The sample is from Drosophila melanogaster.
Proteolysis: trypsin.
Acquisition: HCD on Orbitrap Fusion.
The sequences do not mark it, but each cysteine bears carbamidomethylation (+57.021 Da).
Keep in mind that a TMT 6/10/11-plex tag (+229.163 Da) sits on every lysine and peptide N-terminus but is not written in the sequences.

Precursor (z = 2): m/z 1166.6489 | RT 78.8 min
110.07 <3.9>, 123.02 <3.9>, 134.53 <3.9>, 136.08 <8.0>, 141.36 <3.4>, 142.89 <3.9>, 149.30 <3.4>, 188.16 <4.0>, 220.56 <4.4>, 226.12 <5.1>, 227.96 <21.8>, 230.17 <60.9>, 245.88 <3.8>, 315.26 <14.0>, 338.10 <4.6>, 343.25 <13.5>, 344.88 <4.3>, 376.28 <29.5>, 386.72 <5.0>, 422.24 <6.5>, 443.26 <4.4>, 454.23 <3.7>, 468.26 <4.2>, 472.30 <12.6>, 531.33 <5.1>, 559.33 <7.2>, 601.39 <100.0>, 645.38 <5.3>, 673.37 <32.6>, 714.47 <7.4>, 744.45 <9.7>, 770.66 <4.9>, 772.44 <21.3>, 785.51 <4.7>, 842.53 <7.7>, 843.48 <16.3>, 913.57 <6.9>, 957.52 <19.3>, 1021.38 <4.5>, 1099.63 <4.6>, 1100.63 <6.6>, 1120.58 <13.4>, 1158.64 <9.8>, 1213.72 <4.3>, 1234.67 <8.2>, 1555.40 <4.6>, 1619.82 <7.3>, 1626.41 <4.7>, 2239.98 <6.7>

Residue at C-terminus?
Lysine, i.e. K.

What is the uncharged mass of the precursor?
That works out to 2331.283 Da: (m/z − 1.00728) × 2.

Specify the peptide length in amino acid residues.
Peptide length = 18 residues.

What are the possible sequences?
  IESNVANYLGEAGALPQK (prob. 99%)

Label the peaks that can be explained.
136.08 Imm-Y | 226.12 PQ internal | 230.17 whole tag | 315.26 a_1 | 343.25 b_1 | 376.28 y_1 | 472.30 b_2 | 531.33 a_3 | 559.33 b_3 | 601.39 y_3 | 645.38 a_4 | 673.37 b_4 | 714.47 y_4 | 744.45 a_5 | 772.44 b_5 | 785.51 y_5 | 842.53 y_6 | 843.48 b_6 | 913.57 y_7 | 957.52 b_7 | 1099.63 y_9 | 1120.58 b_8

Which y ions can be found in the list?
y1, y3, y4, y5, y6, y7 and y9.

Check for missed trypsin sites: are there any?
It has none.

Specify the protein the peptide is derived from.
SD16942p (BEAF-32-RA, D0IQ89), residues 127 to 144; the same sequence is also encoded elsewhere (other genes: 1).